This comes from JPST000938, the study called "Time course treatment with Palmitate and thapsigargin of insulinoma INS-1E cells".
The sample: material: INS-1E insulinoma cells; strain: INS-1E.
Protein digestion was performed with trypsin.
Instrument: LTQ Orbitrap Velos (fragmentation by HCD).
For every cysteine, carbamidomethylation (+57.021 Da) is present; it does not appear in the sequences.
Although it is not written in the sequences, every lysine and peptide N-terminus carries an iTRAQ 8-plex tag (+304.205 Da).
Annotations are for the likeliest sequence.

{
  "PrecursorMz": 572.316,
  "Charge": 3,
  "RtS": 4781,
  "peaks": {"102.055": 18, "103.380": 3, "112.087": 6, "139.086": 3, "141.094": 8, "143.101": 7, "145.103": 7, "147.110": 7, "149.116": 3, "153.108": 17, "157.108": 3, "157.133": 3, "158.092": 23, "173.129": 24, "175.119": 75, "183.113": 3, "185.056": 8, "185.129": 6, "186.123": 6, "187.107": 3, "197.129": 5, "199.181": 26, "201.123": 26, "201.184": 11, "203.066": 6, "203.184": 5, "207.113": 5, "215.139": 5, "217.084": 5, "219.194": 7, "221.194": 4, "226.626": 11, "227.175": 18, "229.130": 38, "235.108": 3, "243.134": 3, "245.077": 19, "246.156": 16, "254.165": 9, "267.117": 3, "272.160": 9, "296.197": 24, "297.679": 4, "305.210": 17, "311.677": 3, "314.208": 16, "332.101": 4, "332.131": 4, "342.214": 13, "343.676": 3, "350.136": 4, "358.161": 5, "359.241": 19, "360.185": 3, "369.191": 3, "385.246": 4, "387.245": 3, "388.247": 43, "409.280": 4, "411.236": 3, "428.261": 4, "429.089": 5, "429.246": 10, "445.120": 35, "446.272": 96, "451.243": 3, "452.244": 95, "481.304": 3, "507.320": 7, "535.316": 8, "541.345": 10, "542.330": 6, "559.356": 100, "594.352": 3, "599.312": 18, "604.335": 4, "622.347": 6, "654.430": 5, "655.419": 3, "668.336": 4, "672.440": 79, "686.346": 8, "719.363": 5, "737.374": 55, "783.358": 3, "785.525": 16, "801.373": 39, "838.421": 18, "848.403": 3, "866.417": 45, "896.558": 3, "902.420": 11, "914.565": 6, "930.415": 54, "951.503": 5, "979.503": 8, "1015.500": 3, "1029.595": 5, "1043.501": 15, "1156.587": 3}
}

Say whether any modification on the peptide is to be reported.
Yes. Mods: oxidation on M1.

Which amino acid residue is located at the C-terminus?
Arginine (R)

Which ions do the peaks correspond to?
ion	m/z
y1 +R	175.119
y2 +A	246.156
y3 +L	359.241
y4 +S	446.272
y5 +L	559.356
y6 +L	672.440
y7 +I	785.525
y8 +E	914.565
y9 +D	1029.595
b1 +M[+15.9949]	452.244
b2 +F	599.312
b3 +S	686.346
b4 +D	801.373
b5 +E	930.415
b6 +I	1043.501
b7 +L	1156.587
y1-H2O	157.108
y1-NH3	158.092
y2-NH3	229.130
y3-NH3	342.214
y4-H2O	428.261
y4-NH3	429.246
y5-H2O	541.345
y5-NH3	542.330
y6-H2O	654.430
y6-NH3	655.419
y8-H2O	896.558
b2-CH4SO	535.316
b3-CH4SO	622.347
b3-H2O	668.336
b4-CH4SO	737.374
b4-H2O	783.358
b5-CH4SO	866.417
b6-CH4SO	979.503
a5	902.420
a6	1015.500
internal LA-CO	157.133
internal LS-CO	173.129
internal LS-H2O	183.113
internal SD-H2O	185.056
internal LA	185.129
internal IL-CO	199.181
internal LS	201.123
internal SD	203.066
internal FS-CO	207.113
internal EI-CO	215.139
internal DE-CO	217.084
internal IL	227.175
internal FS	235.108
internal EI	243.134
internal DE	245.077
internal SLA	272.160
internal LLS-H2O	296.197
internal LLS	314.208
internal FSD	350.136
internal DEI	358.161
internal LSLA	385.246
immonium E	102.055
immonium R-NH3	112.087
cleaved tag	305.210

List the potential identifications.
M[+15.9949]FSDEILLSLAR
ID confidence: firm, 99%
Other possibilities: none in contention

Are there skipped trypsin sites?
Missed cleavages: none.

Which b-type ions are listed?
b1, b2, b3, b4, b5, b6 and b7.